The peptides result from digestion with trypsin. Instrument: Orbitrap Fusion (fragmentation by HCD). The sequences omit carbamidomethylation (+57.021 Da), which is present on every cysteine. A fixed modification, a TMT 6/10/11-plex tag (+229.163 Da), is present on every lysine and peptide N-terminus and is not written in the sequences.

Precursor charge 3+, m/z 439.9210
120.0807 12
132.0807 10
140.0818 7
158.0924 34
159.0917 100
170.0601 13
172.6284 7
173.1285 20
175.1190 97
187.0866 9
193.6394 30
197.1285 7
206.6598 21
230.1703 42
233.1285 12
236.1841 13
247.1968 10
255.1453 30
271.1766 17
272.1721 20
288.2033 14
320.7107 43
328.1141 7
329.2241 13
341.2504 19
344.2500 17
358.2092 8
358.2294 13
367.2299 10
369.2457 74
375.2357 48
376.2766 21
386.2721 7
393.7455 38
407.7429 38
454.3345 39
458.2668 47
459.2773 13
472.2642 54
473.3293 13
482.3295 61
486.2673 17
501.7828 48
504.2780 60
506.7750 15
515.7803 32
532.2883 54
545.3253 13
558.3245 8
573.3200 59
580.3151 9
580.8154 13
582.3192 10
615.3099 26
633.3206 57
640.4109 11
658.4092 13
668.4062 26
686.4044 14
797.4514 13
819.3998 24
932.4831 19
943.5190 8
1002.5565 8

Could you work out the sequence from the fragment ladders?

The precursor sits at m/z 439.9210 with charge 3+, so the neutral mass is 1316.741 Da.

y ions read from the C-terminal end; the starting point is water plus a proton (19.018):
y1 175.1190: +156.1012 = R
y2 288.2033: +113.0843 = L/I
y3 375.2357: +87.0324 = S
y4 504.2780: +129.0423 = E
y5 633.3206: +129.0426 = E
y6 819.3998: +186.0792 = W
y7 932.4831: +113.0833 = L/I
Interval from the last y ion to the full peptide (MH+): 385.27 = R with the terminal +229.16

b ladder from the N-terminus, baseline proton = 1.007:
b1 386.2721: +385.2648 = R with the terminal +229.16
b(n) 943.5190: +557.2469 = a gap of unknown composition
Last b ion to MH+ minus water: 356.22 = a gap of unknown composition

The peptide in the match is RLWEESLR, at 1316.740 Da by calculation. These steps cannot tell L from I.

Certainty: 99%
Fragment annotation:
  175.12 y1
  288.20 y2
  375.24 y3
  504.28 y4
  633.32 y5
  819.40 y6
  932.48 y7
  386.27 b1
  193.64 b1^2
  407.74 b4^2
  943.52 b5
  472.26 b5^2
  515.78 b6^2
  158.09 y1-17
  271.18 y2-17
  358.21 y3-17
  486.27 y4-18
  615.31 y5-18
  482.33 b2-17
  668.41 b3-17
  797.45 b4-17
  506.78 b6-18^2
  159.09 immonium W
  230.17 whole tag